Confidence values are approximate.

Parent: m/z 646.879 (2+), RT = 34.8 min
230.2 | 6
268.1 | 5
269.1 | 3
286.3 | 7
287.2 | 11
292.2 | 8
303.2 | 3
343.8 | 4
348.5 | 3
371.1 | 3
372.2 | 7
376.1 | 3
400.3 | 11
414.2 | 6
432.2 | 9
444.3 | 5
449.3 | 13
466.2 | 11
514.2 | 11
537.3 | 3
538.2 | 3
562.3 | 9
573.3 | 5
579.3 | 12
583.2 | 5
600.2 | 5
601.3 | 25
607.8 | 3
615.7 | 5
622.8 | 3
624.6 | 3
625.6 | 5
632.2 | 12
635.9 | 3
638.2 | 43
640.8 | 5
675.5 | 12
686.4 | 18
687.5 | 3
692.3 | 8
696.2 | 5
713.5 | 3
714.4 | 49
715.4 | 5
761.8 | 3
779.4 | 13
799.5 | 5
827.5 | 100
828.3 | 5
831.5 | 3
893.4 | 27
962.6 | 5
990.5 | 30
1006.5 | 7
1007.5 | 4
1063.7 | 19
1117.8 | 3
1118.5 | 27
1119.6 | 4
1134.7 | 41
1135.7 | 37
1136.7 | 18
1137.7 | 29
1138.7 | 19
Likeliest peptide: [TMT6plex]-GINSILYQR
Estimated confidence: firm
Molecular formula: C55[13C]4H98N15[15N]O16 | Calculated mass: 1291.7451 Da | Intensity explained: 58% | Cleavages seen: 8 of 8 | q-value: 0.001 | Termini: one end was not made by the enzyme
Ion assignments:
230.2 | 6 ?
268.1 | 5 ?
269.1 | 3 ?
286.3 | 7 ?
287.2 | 11 b1
292.2 | 8 ?
303.2 | 3 y2
343.8 | 4 ?
348.5 | 3 ?
371.1 | 3 ?
372.2 | 7 a2
376.1 | 3 ?
400.3 | 11 b2
414.2 | 6 ?
432.2 | 9 ?
444.3 | 5 ?
449.3 | 13 ?
466.2 | 11 y3
514.2 | 11 b3
537.3 | 3 ?
538.2 | 3 ?
562.3 | 9 y4-NH3
573.3 | 5 a4
579.3 | 12 y4
583.2 | 5 b4-H2O
600.2 | 5 ?
601.3 | 25 b4
607.8 | 3 ?
615.7 | 5 ?
622.8 | 3 ?
624.6 | 3 ?
625.6 | 5 ?
632.2 | 12 ?
635.9 | 3 ?
638.2 | 43 parent-H2O^2
640.8 | 5 ?
675.5 | 12 ?
686.4 | 18 a5
687.5 | 3 ?
692.3 | 8 y5
696.2 | 5 ?
713.5 | 3 ?
714.4 | 49 b5
715.4 | 5 b5 M+1
761.8 | 3 ?
779.4 | 13 y6
799.5 | 5 a6
827.5 | 100 b6
828.3 | 5 b6 M+1
831.5 | 3 ?
893.4 | 27 y7
962.6 | 5 ?
990.5 | 30 b7
1006.5 | 7 y8
1007.5 | 4 y8 M+1
1063.7 | 19 ?
1117.8 | 3 ?
1118.5 | 27 b8
1119.6 | 4 b8 M+1
1134.7 | 41 ?
1135.7 | 37 ?
1136.7 | 18 ?
1137.7 | 29 ?
1138.7 | 19 ?

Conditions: Species in the dataset: Homo sapiens and Mus musculus. Conditions of this sample: material: sorted blood reticulocytes; method: TMT multiplexed, SPS-MS3 with FAIMS; fraction: BPRP fraction 01. Peptides were generated by digestion with trypsin. Spectra were acquired by CID fragmentation. The fragment scans are low resolution (about ±0.5 m/z).